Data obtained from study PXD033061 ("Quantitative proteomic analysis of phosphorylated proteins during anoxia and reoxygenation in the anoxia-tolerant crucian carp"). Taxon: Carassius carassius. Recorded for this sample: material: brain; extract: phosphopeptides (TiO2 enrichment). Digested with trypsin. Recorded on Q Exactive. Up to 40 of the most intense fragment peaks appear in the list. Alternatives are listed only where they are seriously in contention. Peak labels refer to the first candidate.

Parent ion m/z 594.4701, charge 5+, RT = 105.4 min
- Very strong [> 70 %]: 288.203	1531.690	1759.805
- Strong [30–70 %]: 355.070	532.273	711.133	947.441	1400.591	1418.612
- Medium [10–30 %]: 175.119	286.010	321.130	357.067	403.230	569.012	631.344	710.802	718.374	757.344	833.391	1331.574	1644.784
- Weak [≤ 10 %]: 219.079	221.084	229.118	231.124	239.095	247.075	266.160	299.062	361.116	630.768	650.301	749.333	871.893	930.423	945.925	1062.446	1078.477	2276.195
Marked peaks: {"175.12": "y1 +R", "288.20": "y2 +L", "403.23": "y3 +D", "532.27": "y4 +E", "631.34": "y5 +V", "718.37": "y6 +S", "833.39": "y7 +D", "947.44": "y8 +N", "1078.48": "y9 +M", "266.16": "b2 +KH", "630.77": "b11 2+", "1331.57": "b12 +A", "1418.61": "b13 +S", "1531.69": "b14 +L", "1644.78": "b15 +I", "1759.81": "b16 +D", "945.93": "b17 2+ +M", "930.42": "y8-NH3", "710.80": "y12-NH3 2+", "1400.59": "b13-H2O", "757.34": "b14-H2O 2+", "871.89": "b16-NH3 2+", "219.08": "int DM-CO", "229.12": "int ID", "247.08": "int DM", "361.12": "int C(cam)EA"}
Possible identities:
1. KHGAYGKNDC(cam)EASLIDMMNDSVEDLR - very high
PTMs: carbamidomethylation on C10; Formula: C121H194N36O45S3; Monoisotopic mass: 2967.3161 Da; Mass error: -0.7 ppm; Intensity explained: 75%; Bond coverage: 16 of 25; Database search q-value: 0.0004; Stretches of unproven order: K1-H2, G3-E11